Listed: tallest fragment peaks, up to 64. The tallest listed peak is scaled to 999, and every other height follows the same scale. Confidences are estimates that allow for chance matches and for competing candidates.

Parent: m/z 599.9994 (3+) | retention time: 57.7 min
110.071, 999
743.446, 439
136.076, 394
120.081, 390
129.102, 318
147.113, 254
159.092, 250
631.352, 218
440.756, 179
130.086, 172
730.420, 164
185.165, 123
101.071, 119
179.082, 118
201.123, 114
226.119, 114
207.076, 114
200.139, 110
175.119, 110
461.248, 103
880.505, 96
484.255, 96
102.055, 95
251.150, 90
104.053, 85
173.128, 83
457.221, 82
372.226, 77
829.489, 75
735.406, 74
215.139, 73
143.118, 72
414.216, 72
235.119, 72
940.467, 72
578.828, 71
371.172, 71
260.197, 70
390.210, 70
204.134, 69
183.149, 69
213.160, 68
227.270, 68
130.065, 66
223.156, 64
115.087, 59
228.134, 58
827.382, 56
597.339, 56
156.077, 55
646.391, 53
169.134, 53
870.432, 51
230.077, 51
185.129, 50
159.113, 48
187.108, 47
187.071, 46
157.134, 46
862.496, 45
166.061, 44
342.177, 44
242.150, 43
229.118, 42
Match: NINLTAQDVVVGIAASGR [probable, 90%]
Elemental formula: C76H132N24O26
Theoretical neutral mass: 1796.9745 Da
Error: +1.1 ppm
Share of listed intensity explained: 15%
Bonds covered: 9 of 17
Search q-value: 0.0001
Observed mass: 1796.976 Da
Order not fixed by the main ion series: N1-I2, L4-D8, G12-I13, A15-G17
Annotated peaks:
110.071, 999 = ?
743.446, 439 = ?
136.076, 394 = ?
120.081, 390 = ?
129.102, 318 = ?
147.113, 254 = ?
159.092, 250 = ?
631.352, 218 = y7
440.756, 179 = ?
130.086, 172 = ?
730.420, 164 = y8
185.165, 123 = ?
101.071, 119 = Imm-Q
179.082, 118 = ?
201.123, 114 = ?
226.119, 114 = ?
207.076, 114 = ?
200.139, 110 = a2
175.119, 110 = y1
461.248, 103 = y5
880.505, 96 = ?
484.255, 96 = ?
102.055, 95 = ?
251.150, 90 = ?
104.053, 85 = ?
173.128, 83 = ?
457.221, 82 = ?
372.226, 77 = ?
829.489, 75 = y9
735.406, 74 = ?
215.139, 73 = ?
143.118, 72 = ?
414.216, 72 = ?
235.119, 72 = ?
940.467, 72 = ?
578.828, 71 = ?
371.172, 71 = ?
260.197, 70 = ?
390.210, 70 = y4
204.134, 69 = ?
183.149, 69 = ?
213.160, 68 = ?
227.270, 68 = ?
130.065, 66 = ?
223.156, 64 = ?
115.087, 59 = ?
228.134, 58 = b2
827.382, 56 = ?
597.339, 56 = ?
156.077, 55 = ?
646.391, 53 = ?
169.134, 53 = ?
870.432, 51 = b8
230.077, 51 = ?
185.129, 50 = ?
159.113, 48 = ?
187.108, 47 = ?
187.071, 46 = ?
157.134, 46 = ?
862.496, 45 = ?
166.061, 44 = ?
342.177, 44 = b3
242.150, 43 = ?
229.118, 42 = ?

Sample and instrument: Peptides were produced with trypsin as the protease. MS2 fragmentation method: HCD.